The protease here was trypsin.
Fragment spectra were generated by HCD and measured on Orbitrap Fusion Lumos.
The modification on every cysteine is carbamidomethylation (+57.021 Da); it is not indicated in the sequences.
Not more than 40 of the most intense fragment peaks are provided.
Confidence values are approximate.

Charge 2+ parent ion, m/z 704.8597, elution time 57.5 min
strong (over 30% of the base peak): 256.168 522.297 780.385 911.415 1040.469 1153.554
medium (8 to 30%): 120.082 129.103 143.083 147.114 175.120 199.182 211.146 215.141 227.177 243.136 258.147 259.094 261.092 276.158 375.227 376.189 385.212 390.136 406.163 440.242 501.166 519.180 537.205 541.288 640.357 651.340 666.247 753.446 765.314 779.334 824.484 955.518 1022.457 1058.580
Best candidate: AAILEMEEFVEK [99%]
PTMs: none
Calculated mass: 1407.6956 Da
Bonds covered: 9 of 11
Fragment assignments:
  147.114 y1
  276.158 y2
  375.227 y3
  522.297 y4
  651.340 y5
  780.385 y6
  1040.469 y8
  1153.554 y9
  143.083 b2
  256.168 b3
  129.103 y1-H2O
  258.147 y2-H2O
  1022.457 y8-H2O
  199.182 IL-CO internal
  215.141 LE-CO internal
  227.177 IL internal
  243.136 LE internal
  259.094 EE internal
  261.092 EM internal
  376.189 EFV internal
  390.136 EME internal
  406.163 EEF internal
  519.180 EMEE internal
  537.205 MEEF internal
  120.082 Imm-F